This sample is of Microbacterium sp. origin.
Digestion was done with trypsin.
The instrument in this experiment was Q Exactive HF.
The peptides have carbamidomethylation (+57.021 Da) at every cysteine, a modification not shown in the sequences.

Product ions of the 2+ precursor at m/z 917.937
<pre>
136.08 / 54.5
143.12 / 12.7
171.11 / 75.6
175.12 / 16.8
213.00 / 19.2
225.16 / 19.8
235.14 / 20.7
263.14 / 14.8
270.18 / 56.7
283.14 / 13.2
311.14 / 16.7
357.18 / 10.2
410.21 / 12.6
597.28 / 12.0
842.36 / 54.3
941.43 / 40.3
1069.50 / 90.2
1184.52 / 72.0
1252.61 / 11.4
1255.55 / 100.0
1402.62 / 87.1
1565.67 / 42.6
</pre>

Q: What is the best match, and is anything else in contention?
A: VAVYFADGAVNMYQMR
Assignment confidence: 99%
Other contenders: none

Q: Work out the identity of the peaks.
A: imm Y at 136.08 | a2 at 143.12 | b2 at 171.11 | y1 at 175.12 | int VY-CO at 235.14 | int VY at 263.14 | b3 at 270.18 | int YF-CO at 283.14 | int YF at 311.14 | int VYF at 410.21 | y4 at 597.28 | y6 at 842.36 | y7 at 941.43 | y9 at 1069.50 | y10 at 1184.52 | y11 at 1255.55 | y12 at 1402.62 | y13 at 1565.67